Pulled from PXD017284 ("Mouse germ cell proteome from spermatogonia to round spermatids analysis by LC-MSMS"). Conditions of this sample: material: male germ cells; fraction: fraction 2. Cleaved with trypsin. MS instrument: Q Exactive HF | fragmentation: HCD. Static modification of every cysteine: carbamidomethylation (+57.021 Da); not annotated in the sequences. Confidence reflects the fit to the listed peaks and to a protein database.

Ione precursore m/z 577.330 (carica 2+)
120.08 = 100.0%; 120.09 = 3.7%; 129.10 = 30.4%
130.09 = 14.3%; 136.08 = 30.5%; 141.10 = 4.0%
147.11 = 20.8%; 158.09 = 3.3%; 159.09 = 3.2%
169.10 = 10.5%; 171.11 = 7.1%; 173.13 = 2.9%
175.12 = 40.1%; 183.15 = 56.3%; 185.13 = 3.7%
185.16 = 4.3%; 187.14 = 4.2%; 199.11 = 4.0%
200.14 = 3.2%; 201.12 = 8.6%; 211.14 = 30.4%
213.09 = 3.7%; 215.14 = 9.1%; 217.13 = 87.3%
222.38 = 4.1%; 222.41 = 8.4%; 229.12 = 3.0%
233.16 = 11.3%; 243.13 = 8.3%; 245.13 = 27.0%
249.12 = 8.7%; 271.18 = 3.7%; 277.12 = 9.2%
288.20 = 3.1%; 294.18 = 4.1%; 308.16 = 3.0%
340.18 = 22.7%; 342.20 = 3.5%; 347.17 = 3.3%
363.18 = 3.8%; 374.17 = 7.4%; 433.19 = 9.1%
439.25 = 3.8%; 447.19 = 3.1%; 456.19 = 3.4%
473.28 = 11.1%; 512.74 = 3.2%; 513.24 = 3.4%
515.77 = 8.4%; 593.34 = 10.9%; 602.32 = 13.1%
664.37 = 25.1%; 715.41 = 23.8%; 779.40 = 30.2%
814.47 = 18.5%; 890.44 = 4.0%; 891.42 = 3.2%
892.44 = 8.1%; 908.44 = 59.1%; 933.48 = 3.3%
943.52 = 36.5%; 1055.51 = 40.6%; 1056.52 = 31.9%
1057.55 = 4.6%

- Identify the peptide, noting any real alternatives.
  PLEVLEAVQR
Conf.: very high

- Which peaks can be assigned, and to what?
  158.09: y1-NH3; 175.12: y1; 183.15: a2; 211.14: b2; 340.18: b3; 342.20: internal LEV; 439.25: b4; 473.28: y4; 602.32: y5; 715.41: y6; 814.47: y7; 943.52: y8